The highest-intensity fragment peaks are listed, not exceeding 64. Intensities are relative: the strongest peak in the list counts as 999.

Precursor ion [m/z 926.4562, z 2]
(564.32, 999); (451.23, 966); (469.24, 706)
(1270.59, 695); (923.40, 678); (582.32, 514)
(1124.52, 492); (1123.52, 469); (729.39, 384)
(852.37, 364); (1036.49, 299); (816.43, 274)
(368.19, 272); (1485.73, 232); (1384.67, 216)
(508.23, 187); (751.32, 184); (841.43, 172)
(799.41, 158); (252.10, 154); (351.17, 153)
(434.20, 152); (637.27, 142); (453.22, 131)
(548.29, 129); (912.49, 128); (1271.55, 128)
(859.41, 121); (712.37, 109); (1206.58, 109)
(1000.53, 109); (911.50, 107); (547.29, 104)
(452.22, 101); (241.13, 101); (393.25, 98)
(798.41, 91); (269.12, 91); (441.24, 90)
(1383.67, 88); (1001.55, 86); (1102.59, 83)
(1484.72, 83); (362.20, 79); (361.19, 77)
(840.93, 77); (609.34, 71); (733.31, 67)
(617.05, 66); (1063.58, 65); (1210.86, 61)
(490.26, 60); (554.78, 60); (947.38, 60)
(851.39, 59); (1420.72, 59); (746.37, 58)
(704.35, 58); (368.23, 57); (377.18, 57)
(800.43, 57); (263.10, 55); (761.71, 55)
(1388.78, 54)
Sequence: [Carbamidomethyl]-NPVTIFSLATNEM[Oxidation]WR - 0.85; or another sequence or form - 0.15
PTMs: carbamidomethylation on the N-terminus and oxidation on M13 | Calculated monoisotopic mass: 1850.8985 Da | Mass error: -0.4 ppm | Protein: Single-stranded DNA-binding protein, mitochondrial (SSBP1, Q04837) | Location: 52-66 | Order taken from the database: W14-R15
Assigned peaks:
564.32,b5-H2O
451.23,b4-H2O
469.24,b4
1270.59,y10
923.40,y7
582.32,b5
1124.52,y9 isotope
1123.52,y9
729.39,b6
852.37,y6
1036.49,y8
816.43,b7
368.19,b3
508.23,y3
751.32,y5
252.10,b2-NH3
351.17,b3-NH3
637.27,y4
912.49,b8-NH3
859.41,y7-CH4SO
712.37,b6-NH3
1000.53,b9
911.50,b8-H2O
452.22,b4-NH3
241.13,a2
798.41,b7-H2O
269.12,b2
1383.67,y11
1484.72,y12
361.19,y2
840.93,y14++
733.31,y5-H2O
1420.72,y12-CH4SO

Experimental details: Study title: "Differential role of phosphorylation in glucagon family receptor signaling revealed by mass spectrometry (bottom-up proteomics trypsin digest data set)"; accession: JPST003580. Organism(s): Homo sapiens. Experimental condition: strain: FreeStyle 293-F; material: cells; treatment: glucagon (1-29); dose: 1 µM; time: 10 min. The digest was prepared with trypsin.